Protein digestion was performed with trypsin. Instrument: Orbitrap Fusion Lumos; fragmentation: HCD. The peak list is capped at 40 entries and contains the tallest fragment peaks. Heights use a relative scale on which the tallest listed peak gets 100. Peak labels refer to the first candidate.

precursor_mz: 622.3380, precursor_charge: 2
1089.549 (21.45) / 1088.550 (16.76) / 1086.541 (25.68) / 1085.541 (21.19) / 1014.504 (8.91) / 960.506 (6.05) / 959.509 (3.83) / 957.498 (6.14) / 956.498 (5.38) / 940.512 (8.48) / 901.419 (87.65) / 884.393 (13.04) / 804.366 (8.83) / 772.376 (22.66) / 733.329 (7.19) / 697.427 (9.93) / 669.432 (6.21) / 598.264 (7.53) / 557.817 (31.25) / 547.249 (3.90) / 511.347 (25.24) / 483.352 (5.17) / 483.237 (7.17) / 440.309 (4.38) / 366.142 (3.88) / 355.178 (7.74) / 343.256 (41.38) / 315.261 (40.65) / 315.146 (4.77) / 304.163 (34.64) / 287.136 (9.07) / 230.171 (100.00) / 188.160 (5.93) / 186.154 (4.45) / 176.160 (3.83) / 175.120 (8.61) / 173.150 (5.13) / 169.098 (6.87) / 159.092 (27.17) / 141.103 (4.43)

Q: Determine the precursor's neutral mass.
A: The value is 1242.661 Da, the product of (m/z − 1.00728) and 2.

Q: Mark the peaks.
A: y2 (304.163); y4 (547.249); y5 (733.329); y6 (804.366); y7 (901.419); b1 (343.256); b2 (440.309); b3 (511.347); b4 (697.427); b6 (940.512); y2-NH3 (287.136); y7-NH3 (884.393); a1 (315.261); a3 (483.352); a4 (669.432); internal-PA-CO (141.103); internal-PA (169.098); internal-WQ (315.146); internal-PAW (355.178); internal-PAWQ (483.237); internal-PAWQD (598.264); immonium W (159.092); intact tag (230.171)

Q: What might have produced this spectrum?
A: [+229.1629]-LPAWQDRE
Posterior probability: 99%
Lower-ranked matches: none close

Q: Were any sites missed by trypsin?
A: The enzyme failed to cut after R7, giving a count of 1.

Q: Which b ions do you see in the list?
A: b1, b2, b3, b4 and b6.